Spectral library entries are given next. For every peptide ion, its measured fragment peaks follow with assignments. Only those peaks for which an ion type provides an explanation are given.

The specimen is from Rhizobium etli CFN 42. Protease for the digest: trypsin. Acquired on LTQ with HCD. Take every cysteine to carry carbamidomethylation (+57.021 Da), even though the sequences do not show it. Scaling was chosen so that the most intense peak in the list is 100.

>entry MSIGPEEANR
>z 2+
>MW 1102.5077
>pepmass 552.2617
* 173.129 6 <SI-CO internal>
* 175.120 7 <y1>
* 191.085 10 <a2>
* 201.070 6 <b2-H2O>
* 201.124 3 <SI internal>
* 219.080 19 <b2>
* 258.146 4 <SIG internal>
* 314.154 13 <b3-H2O>
* 332.165 2 <b3>
* 358.173 26 <y6 2+>
* 360.200 6 <y3>
* 386.684 13 <y7 2+>
* 389.186 4 <b4>
* 443.226 8 <y8 2+>
* 489.243 9 <y4>
* 618.286 6 <y5>
* 715.339 45 <y6>
* 755.336 3 <y7-NH3>
* 772.361 100 <y7>
* 885.445 21 <y8>
* 954.470 2 <y9-H2O>
* 972.478 20 <y9>
Confidence in the match: confident, 99%

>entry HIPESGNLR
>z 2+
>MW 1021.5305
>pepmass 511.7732
* 110.072 8 <Imm-H>
* 175.119 7 <y1>
* 223.156 56 <a2>
* 251.151 33 <b2>
* 386.702 3 <y7 2+>
* 546.301 6 <y5>
* 675.350 1 <y6>
* 754.385 2 <y7-H2O>
* 755.371 3 <y7-NH3>
* 772.396 100 <y7>
* 885.482 3 <y8>
Confidence in the match: confident, 99%